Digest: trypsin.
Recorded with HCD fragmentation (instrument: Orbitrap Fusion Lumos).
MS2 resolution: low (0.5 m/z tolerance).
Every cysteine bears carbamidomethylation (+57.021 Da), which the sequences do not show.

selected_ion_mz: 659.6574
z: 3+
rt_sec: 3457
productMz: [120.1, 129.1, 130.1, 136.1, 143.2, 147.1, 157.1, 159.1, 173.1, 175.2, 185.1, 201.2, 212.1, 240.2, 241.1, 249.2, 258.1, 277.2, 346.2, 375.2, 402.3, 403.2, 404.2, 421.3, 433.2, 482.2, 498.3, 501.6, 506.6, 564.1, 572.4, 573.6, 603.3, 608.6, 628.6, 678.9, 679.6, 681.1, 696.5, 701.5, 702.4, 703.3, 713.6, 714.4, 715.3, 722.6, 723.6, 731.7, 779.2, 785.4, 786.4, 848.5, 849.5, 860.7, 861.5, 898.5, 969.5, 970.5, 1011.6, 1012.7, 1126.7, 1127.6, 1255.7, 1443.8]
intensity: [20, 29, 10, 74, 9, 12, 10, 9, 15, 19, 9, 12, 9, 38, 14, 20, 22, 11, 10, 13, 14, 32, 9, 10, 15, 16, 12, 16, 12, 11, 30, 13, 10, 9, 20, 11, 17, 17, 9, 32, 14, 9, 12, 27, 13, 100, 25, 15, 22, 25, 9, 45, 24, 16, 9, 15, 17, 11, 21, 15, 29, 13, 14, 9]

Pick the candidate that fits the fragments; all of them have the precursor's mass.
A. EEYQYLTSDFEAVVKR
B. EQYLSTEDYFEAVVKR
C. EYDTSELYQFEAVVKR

(B)

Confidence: secure, 99%
Marked peaks:
- 120.1: F immonium
- 136.1: Y immonium
- 175.2: y1
- 240.2: b2-H2O
- 258.1: b2
- 402.3: y3
- 403.2: b3-H2O
- 421.3: b3
- 482.2: y12+++
- 506.6: y8++
- 564.1: y9++
- 572.4: y5
- 573.6: y5 iso1
- 603.3: b5-H2O
- 628.6: y10++
- 678.9: y11++
- 701.5: y6
- 702.4: y6 iso1
- 713.6: y12-H2O++
- 722.6: y12++
- 848.5: y7
- 849.5: y7 iso1
- 860.7: y14++
- 1011.6: y8
- 1012.7: y8 iso1
- 1126.7: y9
- 1127.6: y9 iso1
- 1255.7: y10
- 1443.8: y12